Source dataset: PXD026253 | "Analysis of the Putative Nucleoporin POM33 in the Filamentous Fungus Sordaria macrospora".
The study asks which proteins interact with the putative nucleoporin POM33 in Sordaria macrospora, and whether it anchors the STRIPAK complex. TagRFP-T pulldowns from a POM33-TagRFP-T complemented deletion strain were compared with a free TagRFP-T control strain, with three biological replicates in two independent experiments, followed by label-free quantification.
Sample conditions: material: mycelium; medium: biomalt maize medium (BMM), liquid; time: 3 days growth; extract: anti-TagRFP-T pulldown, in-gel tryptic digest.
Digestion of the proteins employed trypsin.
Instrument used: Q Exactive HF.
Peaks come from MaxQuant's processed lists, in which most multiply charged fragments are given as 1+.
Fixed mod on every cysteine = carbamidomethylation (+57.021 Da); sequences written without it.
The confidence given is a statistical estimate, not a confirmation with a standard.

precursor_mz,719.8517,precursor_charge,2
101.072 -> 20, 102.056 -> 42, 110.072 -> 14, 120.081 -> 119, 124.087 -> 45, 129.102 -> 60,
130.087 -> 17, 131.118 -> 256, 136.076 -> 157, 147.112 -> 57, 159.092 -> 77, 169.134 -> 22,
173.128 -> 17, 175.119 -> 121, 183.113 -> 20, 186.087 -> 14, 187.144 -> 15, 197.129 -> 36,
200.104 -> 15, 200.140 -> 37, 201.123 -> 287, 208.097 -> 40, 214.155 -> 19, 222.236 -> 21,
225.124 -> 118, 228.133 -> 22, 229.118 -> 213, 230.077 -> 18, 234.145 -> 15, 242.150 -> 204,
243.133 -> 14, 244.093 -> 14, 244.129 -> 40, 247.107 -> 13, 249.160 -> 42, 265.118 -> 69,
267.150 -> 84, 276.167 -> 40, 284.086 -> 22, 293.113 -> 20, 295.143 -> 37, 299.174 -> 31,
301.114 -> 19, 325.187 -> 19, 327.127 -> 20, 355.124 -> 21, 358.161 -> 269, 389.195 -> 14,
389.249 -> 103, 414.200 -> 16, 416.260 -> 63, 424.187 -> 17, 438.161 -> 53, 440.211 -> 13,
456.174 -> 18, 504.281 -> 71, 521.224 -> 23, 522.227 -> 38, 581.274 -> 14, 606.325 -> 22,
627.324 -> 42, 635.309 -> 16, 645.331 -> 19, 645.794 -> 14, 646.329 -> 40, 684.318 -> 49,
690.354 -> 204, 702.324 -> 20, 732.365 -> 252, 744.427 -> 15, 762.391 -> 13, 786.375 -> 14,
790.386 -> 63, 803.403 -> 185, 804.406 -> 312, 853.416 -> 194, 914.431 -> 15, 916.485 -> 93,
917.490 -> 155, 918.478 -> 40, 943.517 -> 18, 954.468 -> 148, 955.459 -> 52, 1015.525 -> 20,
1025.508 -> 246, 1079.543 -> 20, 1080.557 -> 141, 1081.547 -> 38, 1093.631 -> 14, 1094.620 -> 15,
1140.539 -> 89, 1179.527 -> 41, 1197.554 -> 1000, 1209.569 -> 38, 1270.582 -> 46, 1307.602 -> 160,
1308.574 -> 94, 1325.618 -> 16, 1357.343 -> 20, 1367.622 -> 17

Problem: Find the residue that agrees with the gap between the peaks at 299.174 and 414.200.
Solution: A residue mass of 115.027, that of aspartate (D), matches the observed gap of 115.026.

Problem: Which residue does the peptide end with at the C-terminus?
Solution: Arginine (R)

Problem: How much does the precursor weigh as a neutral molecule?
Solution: Evaluating 2 × (m/z − 1.00728) gives 1437.689 Da.

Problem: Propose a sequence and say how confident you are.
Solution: {"LQGDATYWDLTR": "very strong"}

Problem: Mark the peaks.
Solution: immonium Q at 101.072, immonium Y at 136.076, immonium W at 159.092, y1 at 175.119, int QG at 186.087, int DL-28 at 201.123, a2 at 214.155, b2-17 at 225.124, int DL at 229.118, b2 at 242.150, int GDA at 244.093, int TY-18 at 247.107, int TY at 265.118, y2 at 276.167, b3 at 299.174, int QGD at 301.114, y3 at 389.249, b4 at 414.200, y4 at 504.281, y5 at 690.354, y6 at 853.416, y7 at 954.468, y8 at 1025.508, y9 at 1140.539, y10-18 at 1179.527, y10 at 1197.554, y11-18 at 1307.602, y11-17 at 1308.574, y11 at 1325.618

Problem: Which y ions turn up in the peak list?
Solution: y1, y2, y3, y4, y5, y6, y7, y8, y9, y10 and y11.

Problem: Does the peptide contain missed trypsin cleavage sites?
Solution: None present.

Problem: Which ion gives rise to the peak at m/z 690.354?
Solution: The signal at m/z 690.354 is annotated y5: the last 5 residues (WDLTR), charge 1+.